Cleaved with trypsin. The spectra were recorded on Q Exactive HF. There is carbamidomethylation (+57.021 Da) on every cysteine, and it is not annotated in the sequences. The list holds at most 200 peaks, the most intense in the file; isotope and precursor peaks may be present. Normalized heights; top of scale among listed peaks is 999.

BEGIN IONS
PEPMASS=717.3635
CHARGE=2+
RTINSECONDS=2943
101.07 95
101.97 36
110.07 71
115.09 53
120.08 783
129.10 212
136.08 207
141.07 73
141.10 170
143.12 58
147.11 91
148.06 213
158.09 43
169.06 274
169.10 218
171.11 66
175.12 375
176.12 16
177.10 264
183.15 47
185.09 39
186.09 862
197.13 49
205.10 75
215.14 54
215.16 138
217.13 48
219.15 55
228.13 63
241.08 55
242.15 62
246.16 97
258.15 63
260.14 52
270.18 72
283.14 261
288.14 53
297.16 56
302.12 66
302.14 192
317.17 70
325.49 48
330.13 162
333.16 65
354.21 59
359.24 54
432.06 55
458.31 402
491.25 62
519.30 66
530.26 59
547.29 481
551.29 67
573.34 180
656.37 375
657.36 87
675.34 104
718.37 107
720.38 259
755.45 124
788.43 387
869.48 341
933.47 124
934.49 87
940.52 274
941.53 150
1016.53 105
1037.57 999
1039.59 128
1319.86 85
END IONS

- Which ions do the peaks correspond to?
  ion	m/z
y1 +R	175.12
y2 +A	246.16
y3 +I	359.24
y4 +V	458.31
y5 +D	573.34
y6 +M[+15.9949]	720.38
y8 +NV	933.47
y10^2+ +PA	551.29
b2 +AN	186.09
b3 +F	333.16
y6-CH4SO	656.37
y7-CH4SO	755.45
y8-CH4SO	869.48
b2-NH3	169.06
a2	158.09
internal-PAN	283.14
Imm-F	120.08
y1 M+1	176.12

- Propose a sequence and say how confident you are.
  - ANFPANVM[+15.9949]DVIAR, probability 0.99